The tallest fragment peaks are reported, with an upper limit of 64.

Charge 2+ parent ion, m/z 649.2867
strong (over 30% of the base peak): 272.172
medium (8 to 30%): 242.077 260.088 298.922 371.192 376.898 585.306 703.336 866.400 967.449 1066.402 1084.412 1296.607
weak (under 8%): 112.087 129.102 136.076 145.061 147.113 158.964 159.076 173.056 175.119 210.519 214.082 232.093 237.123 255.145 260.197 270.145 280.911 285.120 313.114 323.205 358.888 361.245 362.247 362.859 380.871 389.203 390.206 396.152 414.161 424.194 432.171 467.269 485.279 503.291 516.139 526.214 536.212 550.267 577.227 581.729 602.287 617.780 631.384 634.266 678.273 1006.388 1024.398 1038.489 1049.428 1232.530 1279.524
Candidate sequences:
  DGSATYTNTDPR (confidence 0.99)
Chemical formula: C52H80N16O23
Monoisotopic mass: 1296.5582 Da
Explained intensity: 52%
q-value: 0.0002
From protein: Uncharacterized protein (NVIE_029440, A0A060HW07)
Species: Nitrososphaera viennensis
Order not fixed by the main ion series: D1-G2, N8-D10
Peak labels: imm R-17 (112.087), imm Y (136.076), a2 (145.061), int. SA (159.076), b2 (173.056), y1 (175.119), a3 (232.093), b3-18 (242.077), y2-17 (255.145), b3 (260.088), y2 (272.172), b4-18 (313.114), b5-18 (414.161), b5 (432.171), b6-18 (577.227), y5 (602.287), b7-18 (678.273), y6 (703.336), y7 (866.400), y8 (967.449), y9 (1038.489)

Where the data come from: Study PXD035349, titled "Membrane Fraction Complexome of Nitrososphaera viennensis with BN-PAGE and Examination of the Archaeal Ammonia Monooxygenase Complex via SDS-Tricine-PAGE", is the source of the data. Species of origin: Nitrososphaera viennensis EN76. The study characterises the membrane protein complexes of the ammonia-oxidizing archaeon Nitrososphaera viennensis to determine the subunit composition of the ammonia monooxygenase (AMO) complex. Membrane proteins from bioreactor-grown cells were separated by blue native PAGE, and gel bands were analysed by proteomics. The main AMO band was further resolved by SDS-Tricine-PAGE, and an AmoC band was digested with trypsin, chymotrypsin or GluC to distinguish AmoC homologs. Proteolysis: trypsin. Source instrument: Q Exactive HF. Fragment m/z values are singly charged equivalents where a charge could be assigned, and as recorded otherwise.